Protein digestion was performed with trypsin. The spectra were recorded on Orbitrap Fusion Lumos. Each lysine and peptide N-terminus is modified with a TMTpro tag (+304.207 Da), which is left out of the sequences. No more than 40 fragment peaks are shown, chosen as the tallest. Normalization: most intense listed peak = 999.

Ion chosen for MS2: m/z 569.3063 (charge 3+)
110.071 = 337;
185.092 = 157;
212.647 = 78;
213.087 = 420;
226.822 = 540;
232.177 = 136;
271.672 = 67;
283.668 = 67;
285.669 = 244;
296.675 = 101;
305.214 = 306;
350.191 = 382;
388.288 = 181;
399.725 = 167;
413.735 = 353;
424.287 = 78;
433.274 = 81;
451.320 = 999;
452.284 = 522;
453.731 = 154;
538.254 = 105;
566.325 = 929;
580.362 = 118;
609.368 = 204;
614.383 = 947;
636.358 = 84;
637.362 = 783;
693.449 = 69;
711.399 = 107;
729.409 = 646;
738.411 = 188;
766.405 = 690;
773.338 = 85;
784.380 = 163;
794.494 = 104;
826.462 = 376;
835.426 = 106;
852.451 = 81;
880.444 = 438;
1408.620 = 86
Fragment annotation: y(1) 451.320 | y(2) 614.383 | y(3) 729.409 | y(4) 826.462 | y(4)^2 413.735 | b(1) 452.284 | b(2) 566.325 | b(3) 637.362 | b(4) 766.405 | b(5) 880.444 | y(3)-H2O 711.399 | a(1) 424.287 | a(3) 609.368 | a(4) 738.411 | a(5) 852.451 | internal-PD-CO 185.092 | internal-PD 213.087 | tag ion 305.214
Interpretation: FNAENPDYK [99%]
Modifications: only the fixed ones | Formula: C65[13C]14H118N14[15N]4O23 | Monoisotopic mass: 1704.8968 Da | Precursor error: +0.1 ppm | Bond coverage: 8 of 8 | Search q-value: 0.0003 | Measured neutral mass: 1704.897 Da | Stretches of unproven order: none